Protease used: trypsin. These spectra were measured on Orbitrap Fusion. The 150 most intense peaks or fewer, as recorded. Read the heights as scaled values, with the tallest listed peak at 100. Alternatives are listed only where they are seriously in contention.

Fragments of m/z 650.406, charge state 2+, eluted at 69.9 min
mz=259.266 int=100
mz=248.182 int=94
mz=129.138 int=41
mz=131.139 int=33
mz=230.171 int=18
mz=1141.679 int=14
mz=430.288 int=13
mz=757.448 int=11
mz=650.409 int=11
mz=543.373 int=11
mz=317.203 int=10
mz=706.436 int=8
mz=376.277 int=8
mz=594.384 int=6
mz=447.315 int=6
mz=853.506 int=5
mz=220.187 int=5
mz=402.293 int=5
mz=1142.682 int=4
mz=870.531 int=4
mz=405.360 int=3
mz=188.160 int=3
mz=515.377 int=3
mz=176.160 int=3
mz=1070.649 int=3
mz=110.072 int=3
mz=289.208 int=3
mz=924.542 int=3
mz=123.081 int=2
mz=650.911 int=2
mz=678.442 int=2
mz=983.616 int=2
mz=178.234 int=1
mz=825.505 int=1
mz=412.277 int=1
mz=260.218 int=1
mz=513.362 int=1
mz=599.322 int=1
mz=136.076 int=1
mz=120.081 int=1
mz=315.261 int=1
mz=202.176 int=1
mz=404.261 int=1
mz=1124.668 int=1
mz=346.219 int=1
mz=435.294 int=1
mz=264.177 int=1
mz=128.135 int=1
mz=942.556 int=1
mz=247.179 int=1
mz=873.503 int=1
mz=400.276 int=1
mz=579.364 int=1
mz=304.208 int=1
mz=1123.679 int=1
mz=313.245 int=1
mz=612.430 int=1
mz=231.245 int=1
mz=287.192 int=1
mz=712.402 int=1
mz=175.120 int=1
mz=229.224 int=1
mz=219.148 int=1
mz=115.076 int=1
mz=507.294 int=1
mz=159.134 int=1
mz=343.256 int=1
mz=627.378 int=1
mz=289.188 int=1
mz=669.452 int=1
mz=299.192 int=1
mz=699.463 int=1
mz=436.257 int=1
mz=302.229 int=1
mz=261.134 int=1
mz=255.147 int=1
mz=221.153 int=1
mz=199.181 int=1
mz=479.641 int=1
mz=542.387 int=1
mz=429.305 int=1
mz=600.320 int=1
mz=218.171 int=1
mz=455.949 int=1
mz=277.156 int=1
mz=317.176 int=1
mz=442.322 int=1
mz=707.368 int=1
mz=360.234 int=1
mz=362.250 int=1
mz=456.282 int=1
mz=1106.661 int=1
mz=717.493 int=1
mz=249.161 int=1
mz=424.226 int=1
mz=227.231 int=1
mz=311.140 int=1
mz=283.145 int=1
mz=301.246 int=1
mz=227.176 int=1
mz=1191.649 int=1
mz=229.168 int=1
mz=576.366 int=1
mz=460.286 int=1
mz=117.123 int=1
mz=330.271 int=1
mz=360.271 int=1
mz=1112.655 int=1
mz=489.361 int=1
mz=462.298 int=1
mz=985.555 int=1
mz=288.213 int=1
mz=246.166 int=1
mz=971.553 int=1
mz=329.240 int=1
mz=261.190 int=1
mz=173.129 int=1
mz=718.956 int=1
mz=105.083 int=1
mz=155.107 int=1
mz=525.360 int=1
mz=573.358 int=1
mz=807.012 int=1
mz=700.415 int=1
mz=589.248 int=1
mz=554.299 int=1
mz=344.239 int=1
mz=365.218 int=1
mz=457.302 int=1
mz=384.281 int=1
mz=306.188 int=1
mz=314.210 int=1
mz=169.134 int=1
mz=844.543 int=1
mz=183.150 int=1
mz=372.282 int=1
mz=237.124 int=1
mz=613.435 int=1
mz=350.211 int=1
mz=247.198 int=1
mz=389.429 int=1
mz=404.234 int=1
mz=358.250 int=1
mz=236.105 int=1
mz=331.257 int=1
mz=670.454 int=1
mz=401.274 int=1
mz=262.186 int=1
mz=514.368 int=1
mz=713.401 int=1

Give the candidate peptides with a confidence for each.
[TMT6plex]-SLIYFAK[TMT6plex], very high

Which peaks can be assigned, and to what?
| m/z | ion |
|---|---|
| 120.081 | imm. F |
| 128.135 | tag reporter |
| 129.138 | tag reporter |
| 131.139 | tag reporter |
| 136.076 | imm. Y |
| 230.171 | cleaved tag |
| 289.208 | a(1)+ |
| 317.203 | b(1)+ |
| 376.277 | y(1)+ |
| 402.293 | a(2)+ |
| 412.277 | b(2)-H2O+ |
| 424.226 | IYF internal |
| 429.305 | y(2)-H2O+ |
| 430.288 | b(2)+ |
| 447.315 | y(2)+ |
| 515.377 | a(3)+ |
| 525.360 | b(3)-H2O+ |
| 543.373 | b(3)+ |
| 594.384 | y(3)+ |
| 650.409 | p++ |
| 650.911 | p++ iso1 |
| 678.442 | a(4)+ |
| 706.436 | b(4)+ |
| 757.448 | y(4)+ |
| 825.505 | a(5)+ |
| 853.506 | b(5)+ |
| 870.531 | y(5)+ |
| 924.542 | b(6)+ |
| 983.616 | y(6)+ |

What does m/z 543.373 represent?
The ion b(3)+ accounts for m/z 543.373: the first 3 residues (SLI), charge 1+.

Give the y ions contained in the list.
y1, y2, y3, y4, y5 and y6.

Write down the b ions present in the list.
b1, b2, b3, b4, b5 and b6.